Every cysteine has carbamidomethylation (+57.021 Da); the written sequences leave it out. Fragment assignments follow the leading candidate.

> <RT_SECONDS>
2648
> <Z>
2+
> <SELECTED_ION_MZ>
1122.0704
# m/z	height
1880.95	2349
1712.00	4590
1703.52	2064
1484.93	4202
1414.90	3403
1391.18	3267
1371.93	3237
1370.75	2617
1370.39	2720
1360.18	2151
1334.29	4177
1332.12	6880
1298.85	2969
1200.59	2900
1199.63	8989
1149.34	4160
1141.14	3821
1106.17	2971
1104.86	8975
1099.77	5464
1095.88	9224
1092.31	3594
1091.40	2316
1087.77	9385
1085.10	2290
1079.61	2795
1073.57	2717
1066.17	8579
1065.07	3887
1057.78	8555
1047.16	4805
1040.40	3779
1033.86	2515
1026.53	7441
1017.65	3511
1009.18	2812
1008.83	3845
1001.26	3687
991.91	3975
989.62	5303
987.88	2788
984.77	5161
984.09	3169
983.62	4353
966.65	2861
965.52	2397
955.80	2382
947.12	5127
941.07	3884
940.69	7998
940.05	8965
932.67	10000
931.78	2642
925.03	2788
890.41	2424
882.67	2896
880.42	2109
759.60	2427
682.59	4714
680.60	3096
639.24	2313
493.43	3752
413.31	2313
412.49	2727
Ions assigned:
- 759.60: b7+
- 882.67: y18-H2O++
- 932.67: y9+
- 940.05: y19++
- 983.62: y20++
- 991.91: b20++
- 1026.53: b10-H2O+
- 1065.07: y21++
- 1073.57: a11+
- 1199.63: y12+
- 1200.59: y12+ iso1
- 1298.85: y13+
- 1484.93: y15+
Proposed peptides:
1. NYSPPSIDAVGPIPTKESGASR	90%
Theoretical neutral mass: 2242.1230 Da
Error: +1.5 ppm
Intensity explained: 24%
Cleavages seen: 8 of 21
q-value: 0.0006
Measured neutral mass: 2242.126 Da

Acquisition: Species of origin: Arabidopsis thaliana. Seedlings grown 12 days on Cu-sufficient or Cu-deficient plates; TST-AGO1 complexes purified on Strep-Tactin XT; short SDS-PAGE, in-gel trypsin digestion, C18 desalting; nanoLC C18 60 min gradient, Orbitrap Fusion positive DDA Top50 with CID ion-trap MS/MS. Recorded for this sample: strain: Col-0; material: seedlings; time: 12 days growth; extract: Strep-Tactin affinity purification of TST-AGO1 complexes. Digestion was done with trypsin. Instrument: Orbitrap Fusion (fragmentation by CID). Low-resolution MS/MS; allow 0.5 m/z on fragment masses.